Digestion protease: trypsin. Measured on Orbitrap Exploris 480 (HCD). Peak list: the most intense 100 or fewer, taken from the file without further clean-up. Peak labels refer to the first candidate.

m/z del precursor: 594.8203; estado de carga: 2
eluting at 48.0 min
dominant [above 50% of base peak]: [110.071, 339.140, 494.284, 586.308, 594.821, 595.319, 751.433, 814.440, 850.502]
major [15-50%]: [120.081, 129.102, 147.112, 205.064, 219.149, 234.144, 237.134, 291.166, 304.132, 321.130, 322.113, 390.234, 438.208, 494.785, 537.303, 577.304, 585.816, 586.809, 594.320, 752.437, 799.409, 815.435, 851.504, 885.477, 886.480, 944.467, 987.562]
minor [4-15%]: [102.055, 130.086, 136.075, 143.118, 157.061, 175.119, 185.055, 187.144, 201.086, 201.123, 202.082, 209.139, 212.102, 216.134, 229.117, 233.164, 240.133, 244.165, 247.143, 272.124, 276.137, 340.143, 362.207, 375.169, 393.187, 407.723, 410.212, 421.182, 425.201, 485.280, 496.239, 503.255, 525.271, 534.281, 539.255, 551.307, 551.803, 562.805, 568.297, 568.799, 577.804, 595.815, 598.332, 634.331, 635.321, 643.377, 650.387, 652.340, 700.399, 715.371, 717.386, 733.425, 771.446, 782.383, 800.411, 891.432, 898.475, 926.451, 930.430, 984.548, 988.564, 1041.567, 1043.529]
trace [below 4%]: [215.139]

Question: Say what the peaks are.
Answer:
147.112 → y_1
234.144 → y_2
291.166 → y_3
390.234 → y_4
537.303 → y_5
650.387 → y_6
751.433 → y_7
850.502 → y_8
987.562 → y_9
494.284 → y_9 2+
551.307 → y_10 2+
202.082 → b_2
339.140 → b_3
438.208 → b_4
539.255 → b_5
652.340 → b_6
799.409 → b_7
898.475 → b_8
129.102 → y_1-H2O
130.086 → y_1-NH3
216.134 → y_2-H2O
733.425 → y_7-H2O
485.280 → y_9-H2O 2+
185.055 → b_2-NH3
321.130 → b_3-H2O
322.113 → b_3-NH3
421.182 → b_4-NH3
634.331 → b_6-H2O
782.383 → b_7-NH3
410.212 → a_4
585.816 → precursor-H2O 2+
586.308 → precursor-NH3 2+
594.821 → precursor 2+
187.144 → int TL-CO
201.123 → int VT
209.139 → int HV-CO
215.139 → int TL
219.149 → int FV-CO
237.134 → int HV
247.143 → int FV
362.207 → int TLF
110.071 → imm(H)
120.081 → imm(F)
340.143 → b_3 iso1
494.785 → y_9 2+ iso1
586.809 → precursor-NH3 2+ iso1
595.319 → precursor 2+ iso1
752.437 → y_7 iso1
800.411 → b_7 iso1
851.504 → y_8 iso1
988.564 → y_9 iso1

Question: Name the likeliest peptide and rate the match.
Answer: {"SNHVTLFVGSK": "99%"}
Likely also present: M(+15.99)GVAPTISGPSR (2+), giving y_1 175.119, b_2 205.064, b_3 304.132, b_4 375.169, y_5 503.255, y_7 717.386, y_8 814.440, y_9 885.477, y_10 984.548, y_11 1041.567